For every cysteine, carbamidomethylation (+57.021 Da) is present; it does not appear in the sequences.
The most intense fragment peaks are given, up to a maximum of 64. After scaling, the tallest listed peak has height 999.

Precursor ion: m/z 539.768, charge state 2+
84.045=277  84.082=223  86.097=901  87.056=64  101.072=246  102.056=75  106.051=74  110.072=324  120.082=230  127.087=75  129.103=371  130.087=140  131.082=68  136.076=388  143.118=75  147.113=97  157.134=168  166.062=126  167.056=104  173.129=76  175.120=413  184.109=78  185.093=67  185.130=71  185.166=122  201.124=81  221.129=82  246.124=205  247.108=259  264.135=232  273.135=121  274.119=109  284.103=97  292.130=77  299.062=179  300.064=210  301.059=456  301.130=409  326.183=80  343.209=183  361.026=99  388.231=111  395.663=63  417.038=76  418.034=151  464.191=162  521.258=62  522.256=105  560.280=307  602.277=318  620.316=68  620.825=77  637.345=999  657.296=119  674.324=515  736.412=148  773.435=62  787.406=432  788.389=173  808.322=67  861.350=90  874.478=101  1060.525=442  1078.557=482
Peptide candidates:
* QYLNGDNVR 99%
Mods: none
Elemental formula: C45H71N15O16
Backbone bonds with an ion: 5 of 8
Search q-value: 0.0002
Protein: UDP-N-acetylmuramoylalanine--D-glutamate ligase (murD, A0A7H8U8Y2)
Taxon: Enterobacter cloacae
Residues whose order the peaks leave open: Q1-Y2, G5-D6, N7-V8
Peak assignments:
  84.05 Q-NH3 immonium
  86.10 L/I immonium
  87.06 N immonium
  101.07 a1
  136.08 Y immonium
  175.12 y1
  264.14 a2
  274.12 b2-H2O
  292.13 b2
  388.23 y3
  560.28 y5
  657.30 y6-NH3
  674.32 y6
  787.41 y7

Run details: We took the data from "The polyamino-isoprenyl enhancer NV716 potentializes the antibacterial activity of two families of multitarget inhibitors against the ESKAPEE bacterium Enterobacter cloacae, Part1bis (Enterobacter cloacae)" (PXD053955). Material from Enterobacter cloacae was analysed. The sample: strain: ATCC 23355; material: cell lysate; extract: streptavidin enrichment of click-labelled proteins. Protein cleavage by trypsin. Spectra from Q Exactive Plus. Where isotope peaks gave a fragment's charge, it was converted to its singly charged m/z.